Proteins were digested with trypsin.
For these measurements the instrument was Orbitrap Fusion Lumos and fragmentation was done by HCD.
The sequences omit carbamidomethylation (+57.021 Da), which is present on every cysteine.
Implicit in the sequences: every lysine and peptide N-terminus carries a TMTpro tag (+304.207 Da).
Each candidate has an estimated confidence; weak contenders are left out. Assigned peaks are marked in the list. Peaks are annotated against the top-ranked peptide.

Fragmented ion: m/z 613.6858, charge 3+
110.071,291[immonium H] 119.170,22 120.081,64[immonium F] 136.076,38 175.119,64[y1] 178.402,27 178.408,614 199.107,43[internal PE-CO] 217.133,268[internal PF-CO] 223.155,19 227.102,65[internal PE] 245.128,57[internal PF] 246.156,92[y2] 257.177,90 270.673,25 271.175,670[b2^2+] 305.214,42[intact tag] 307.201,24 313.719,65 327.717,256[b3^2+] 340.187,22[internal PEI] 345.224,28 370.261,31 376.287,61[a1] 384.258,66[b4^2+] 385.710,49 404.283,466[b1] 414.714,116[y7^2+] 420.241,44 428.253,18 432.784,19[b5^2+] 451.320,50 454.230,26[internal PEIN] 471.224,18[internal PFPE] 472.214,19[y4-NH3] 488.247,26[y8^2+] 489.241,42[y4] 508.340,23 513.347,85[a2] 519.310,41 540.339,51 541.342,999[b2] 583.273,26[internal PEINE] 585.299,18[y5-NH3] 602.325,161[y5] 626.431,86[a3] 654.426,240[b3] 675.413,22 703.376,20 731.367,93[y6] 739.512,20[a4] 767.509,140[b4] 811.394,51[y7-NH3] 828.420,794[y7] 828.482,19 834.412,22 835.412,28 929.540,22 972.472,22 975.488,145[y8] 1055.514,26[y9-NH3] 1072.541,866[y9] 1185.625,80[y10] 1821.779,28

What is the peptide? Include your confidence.
#1 VHILPFPEINEAR - 99%

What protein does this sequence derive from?
Myotubularin-related protein 13 (SBF2, Q86WG5), residues 488 to 500.

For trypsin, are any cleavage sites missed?
No site was missed.

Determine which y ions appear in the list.
y1, y2, y4, y5, y6, y7, y8, y9 and y10.